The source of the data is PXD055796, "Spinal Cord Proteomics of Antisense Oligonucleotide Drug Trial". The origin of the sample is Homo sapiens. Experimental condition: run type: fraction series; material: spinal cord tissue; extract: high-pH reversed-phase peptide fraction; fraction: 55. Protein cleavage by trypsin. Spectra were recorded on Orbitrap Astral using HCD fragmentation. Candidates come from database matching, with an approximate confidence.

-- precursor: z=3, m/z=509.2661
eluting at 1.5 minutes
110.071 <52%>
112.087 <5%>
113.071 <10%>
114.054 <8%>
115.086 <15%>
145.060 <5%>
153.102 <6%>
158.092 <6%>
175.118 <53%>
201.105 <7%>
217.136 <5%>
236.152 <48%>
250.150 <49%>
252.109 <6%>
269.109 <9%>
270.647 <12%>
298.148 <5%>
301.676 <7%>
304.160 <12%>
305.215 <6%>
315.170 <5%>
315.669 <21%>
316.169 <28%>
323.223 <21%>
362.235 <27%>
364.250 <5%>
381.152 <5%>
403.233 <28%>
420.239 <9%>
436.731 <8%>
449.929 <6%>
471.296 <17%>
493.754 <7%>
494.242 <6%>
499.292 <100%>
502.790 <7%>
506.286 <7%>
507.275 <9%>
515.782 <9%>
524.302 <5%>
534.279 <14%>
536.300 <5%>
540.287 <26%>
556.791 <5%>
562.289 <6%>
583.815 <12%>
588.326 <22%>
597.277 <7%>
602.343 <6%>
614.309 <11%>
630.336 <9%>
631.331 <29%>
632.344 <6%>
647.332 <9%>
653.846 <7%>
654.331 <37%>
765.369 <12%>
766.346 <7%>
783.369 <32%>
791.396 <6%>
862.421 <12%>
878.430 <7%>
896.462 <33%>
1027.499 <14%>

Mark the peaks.
175.12 is y1 +R | 304.16 is y2 +E | 403.23 is y3 +V | 540.29 is y4 +H | 270.65 is y4^2 | 654.33 is y5 +N | 783.37 is y6 +E | 896.46 is y7 +L | 1027.50 is y8 +M | 362.24 is b1 +(tmtpro)-G | 499.29 is b2 +H | 250.15 is b2^2 | 630.34 is b3 +M | 315.67 is b3^2 | 436.73 is b5^2 +LE | 493.75 is b6^2 +N | 562.29 is b7^2 +H | 158.09 is y1-NH3 | 765.37 is y6-H2O | 766.35 is y6-NH3 | 471.30 is a2 | 602.34 is a3 | 252.11 is int. NH | 381.15 is int. ENH | 110.07 is imm(H) | 112.09 is imm(R-NH3) | 305.22 is tag ion

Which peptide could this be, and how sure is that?
(tmtpro)-GHMLENHVER
Posterior probability: 99%

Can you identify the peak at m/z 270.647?
The peak at m/z 270.647 is y4^2: the last 4 residues (HVER), charge 2+.